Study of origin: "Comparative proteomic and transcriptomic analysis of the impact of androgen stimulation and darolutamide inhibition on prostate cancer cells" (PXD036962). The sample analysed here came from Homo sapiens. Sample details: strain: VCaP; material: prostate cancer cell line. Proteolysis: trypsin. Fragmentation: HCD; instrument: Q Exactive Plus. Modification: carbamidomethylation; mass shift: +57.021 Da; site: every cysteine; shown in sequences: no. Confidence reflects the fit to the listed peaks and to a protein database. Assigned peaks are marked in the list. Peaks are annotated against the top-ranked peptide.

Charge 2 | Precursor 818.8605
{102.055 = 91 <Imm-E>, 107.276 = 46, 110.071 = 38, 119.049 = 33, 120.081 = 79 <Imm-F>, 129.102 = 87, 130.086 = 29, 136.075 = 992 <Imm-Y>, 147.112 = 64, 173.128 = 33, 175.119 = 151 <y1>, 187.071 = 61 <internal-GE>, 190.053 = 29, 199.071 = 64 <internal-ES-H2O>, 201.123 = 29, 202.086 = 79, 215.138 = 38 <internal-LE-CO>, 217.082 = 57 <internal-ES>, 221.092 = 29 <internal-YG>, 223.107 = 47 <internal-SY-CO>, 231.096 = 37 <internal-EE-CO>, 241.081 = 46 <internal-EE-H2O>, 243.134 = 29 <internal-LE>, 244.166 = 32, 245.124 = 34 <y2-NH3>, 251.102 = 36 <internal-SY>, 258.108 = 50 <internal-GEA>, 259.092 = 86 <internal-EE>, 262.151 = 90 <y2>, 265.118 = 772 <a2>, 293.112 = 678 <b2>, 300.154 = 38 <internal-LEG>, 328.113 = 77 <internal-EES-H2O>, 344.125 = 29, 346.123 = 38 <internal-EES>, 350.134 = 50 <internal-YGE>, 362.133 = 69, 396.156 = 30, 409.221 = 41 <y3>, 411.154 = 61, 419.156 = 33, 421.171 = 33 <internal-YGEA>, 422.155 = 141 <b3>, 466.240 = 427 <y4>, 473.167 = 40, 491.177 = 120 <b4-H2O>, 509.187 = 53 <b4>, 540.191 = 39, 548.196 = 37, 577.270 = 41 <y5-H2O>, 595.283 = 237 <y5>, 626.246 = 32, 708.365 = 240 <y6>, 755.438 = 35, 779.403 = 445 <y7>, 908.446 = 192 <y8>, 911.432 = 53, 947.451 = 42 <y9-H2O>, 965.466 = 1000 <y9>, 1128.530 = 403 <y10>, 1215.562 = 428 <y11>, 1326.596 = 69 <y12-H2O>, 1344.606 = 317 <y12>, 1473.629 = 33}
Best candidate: YEESYGEALEGFSR
ID confidence: 99%
PTMs: none
Backbone bonds with an ion: 12 of 13
Source protein: Tetratricopeptide repeat protein 5 (TTC5, Q8N0Z6)
Organism: Homo sapiens